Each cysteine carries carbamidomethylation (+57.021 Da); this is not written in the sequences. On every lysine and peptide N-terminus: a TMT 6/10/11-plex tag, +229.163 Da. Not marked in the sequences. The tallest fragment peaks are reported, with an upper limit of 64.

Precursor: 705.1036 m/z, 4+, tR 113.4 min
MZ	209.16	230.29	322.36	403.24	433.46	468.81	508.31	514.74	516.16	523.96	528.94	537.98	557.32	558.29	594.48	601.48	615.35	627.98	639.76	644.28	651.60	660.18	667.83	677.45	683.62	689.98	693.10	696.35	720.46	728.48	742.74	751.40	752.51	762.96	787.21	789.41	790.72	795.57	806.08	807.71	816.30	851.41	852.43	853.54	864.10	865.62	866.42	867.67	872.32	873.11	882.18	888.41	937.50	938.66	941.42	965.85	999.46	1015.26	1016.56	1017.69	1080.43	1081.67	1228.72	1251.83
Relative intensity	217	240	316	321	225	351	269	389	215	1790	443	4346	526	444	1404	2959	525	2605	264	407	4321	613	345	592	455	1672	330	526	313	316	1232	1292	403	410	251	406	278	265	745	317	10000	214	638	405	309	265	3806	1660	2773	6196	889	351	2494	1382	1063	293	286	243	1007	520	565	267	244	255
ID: FMQDDAHIFVRPDQVEQEIDR
Confidence: 0.99
Other possibilities: none found
Modified residues: only the fixed ones; Elemental formula: C120[13C]4H190N33[15N]O39S; Calculated monoisotopic mass: 2816.3755 Da; Error: +3.5 ppm; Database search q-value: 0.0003; Protein match: threonine--tRNA ligase (PAPYR_30, A0ABQ8UUP6); Residues: 385-405; Organism: Paratrimastix pyriformis; Neutral mass: 2816.385 Da
Fragment ions:
403.24 → y3+
789.41 → y6+
888.41 → y7+
1016.56 → y8+
1228.72 → y10+
693.10 → y11++
742.74 → y12++
816.30 → y13++
872.32 → y14++
941.42 → y15++
627.98 → y15+++
651.60 → y16+++
689.98 → y17+++
508.31 → b2+
751.40 → b4+
866.42 → b5+
937.50 → b6+
537.98 → b7++
594.48 → b8++
667.83 → b9++
795.57 → b11++
601.48 → b13+++
1015.26 → b15++
882.18 → b20+++
999.46 → y8-NH3+
752.51 → b4+ isotope
938.66 → b6+ isotope
1017.69 → y8+ isotope

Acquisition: Organism of origin: Paratrimastix pyriformis. The sample: material: cells; tmt channels: differential centrifugation subcellular fractions (LOPIT). Protein digestion was performed with trypsin. Instrument: Orbitrap Fusion (fragmentation by CID). Expect fragment mass errors of up to 0.5 m/z.